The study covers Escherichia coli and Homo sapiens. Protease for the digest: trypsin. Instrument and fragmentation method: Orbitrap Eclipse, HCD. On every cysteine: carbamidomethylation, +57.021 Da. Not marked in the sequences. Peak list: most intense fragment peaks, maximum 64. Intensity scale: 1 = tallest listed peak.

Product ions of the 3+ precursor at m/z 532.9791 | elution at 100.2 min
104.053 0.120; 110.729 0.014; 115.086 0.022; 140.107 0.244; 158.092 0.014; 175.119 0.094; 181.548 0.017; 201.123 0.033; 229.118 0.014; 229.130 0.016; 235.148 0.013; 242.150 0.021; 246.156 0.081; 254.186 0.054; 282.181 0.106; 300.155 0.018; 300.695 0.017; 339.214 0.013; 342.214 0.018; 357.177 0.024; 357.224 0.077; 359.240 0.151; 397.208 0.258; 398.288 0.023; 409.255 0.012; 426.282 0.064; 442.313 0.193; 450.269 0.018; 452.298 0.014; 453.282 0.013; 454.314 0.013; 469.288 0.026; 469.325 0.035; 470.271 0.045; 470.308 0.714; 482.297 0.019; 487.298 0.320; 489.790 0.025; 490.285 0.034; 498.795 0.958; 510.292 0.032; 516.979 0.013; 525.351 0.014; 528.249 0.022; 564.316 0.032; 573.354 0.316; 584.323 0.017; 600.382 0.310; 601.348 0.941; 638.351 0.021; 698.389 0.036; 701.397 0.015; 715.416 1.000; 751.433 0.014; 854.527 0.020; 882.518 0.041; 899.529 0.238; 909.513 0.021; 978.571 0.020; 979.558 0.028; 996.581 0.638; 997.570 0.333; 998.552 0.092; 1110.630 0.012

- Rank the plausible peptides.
  RVTIMPK(+56.03)DIQLAR, 0.90

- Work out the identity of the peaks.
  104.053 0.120 imm. M; 110.729 0.014 unknown; 115.086 0.022 unknown; 140.107 0.244 unknown; 158.092 0.014 y_1-NH3; 175.119 0.094 y_1; 181.548 0.017 unknown; 201.123 0.033 int VT; 229.118 0.014 int DI; 229.130 0.016 y_2-NH3; 235.148 0.013 unknown; 242.150 0.021 int IQ; 246.156 0.081 y_2; 254.186 0.054 int PK(+56.03)-CO; 282.181 0.106 int PK(+56.03); 300.155 0.018 int K(+56.03)D; 300.695 0.017 y_5++; 339.214 0.013 b_3-H2O; 342.214 0.018 y_3-NH3; 357.177 0.024 int DIQ; 357.224 0.077 b_3; 359.240 0.151 y_3; 397.208 0.258 int PK(+56.03)D; 398.288 0.023 unknown; 409.255 0.012 unknown; 426.282 0.064 unknown; 442.313 0.193 a_4; 450.269 0.018 y_7++; 452.298 0.014 b_4-H2O; 453.282 0.013 b_4-NH3; 454.314 0.013 unknown; 469.288 0.026 y_4-H2O; 469.325 0.035 unknown; 470.271 0.045 y_4-NH3; 470.308 0.714 b_4; 482.297 0.019 unknown; 487.298 0.320 y_4; 489.790 0.025 y_8-H2O++; 490.285 0.034 y_8-NH3++; 498.795 0.958 y_8++; 510.292 0.032 int PK(+56.03)DI; 516.979 0.013 unknown; 525.351 0.014 unknown; 528.249 0.022 int MPK(+56.03)D; 564.316 0.032 y_9++; 573.354 0.316 a_5; 584.323 0.017 b_5-NH3; 600.382 0.310 y_5; 601.348 0.941 b_5; 638.351 0.021 int PK(+56.03)DIQ; 698.389 0.036 unknown; 701.397 0.015 unknown; 715.416 1.000 y_6; 751.433 0.014 int PK(+56.03)DIQL; 854.527 0.020 a_7; 882.518 0.041 b_7; 899.529 0.238 y_7; 909.513 0.021 unknown; 978.571 0.020 y_8-H2O; 979.558 0.028 unknown; 996.581 0.638 y_8; 997.570 0.333 unknown; 998.552 0.092 unknown; 1110.630 0.012 b_9

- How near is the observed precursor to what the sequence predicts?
  m/z calculated: 532.9800. Resulting error: -1.7 ppm.

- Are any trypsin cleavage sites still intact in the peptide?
  The chain stayed uncut after R1, which makes 1.

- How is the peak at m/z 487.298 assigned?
  m/z 487.298 is assigned as y_4, that is, the last 4 residues (QLAR), charge 1+.